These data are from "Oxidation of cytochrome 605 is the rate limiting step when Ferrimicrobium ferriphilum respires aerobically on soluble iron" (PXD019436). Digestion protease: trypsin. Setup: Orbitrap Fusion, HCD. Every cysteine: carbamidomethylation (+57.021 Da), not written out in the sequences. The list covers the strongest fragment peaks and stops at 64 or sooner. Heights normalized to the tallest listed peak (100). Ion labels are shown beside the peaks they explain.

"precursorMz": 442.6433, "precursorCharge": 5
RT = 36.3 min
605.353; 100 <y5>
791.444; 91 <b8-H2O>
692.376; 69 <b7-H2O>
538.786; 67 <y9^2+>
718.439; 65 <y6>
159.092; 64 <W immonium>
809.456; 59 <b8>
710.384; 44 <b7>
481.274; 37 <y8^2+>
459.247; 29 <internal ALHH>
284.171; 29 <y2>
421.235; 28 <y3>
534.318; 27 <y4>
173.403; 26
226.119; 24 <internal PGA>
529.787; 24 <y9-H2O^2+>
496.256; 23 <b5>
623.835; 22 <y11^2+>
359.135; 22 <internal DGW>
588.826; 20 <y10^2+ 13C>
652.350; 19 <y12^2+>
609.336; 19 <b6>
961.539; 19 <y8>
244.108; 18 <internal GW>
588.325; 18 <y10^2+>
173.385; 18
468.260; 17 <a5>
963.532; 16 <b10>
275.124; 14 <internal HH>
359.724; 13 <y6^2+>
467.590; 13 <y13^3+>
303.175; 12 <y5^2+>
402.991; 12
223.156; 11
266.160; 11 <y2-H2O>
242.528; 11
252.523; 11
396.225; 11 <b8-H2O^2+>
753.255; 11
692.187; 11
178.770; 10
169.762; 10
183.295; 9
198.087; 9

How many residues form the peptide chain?
It has 21 residues.

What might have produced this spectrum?
* SSLHALTVPGAVDGWLALHHK 0.99

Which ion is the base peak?
At m/z 605.353: y5, corresponding to the last 5 residues (ALHHK), charge 1+.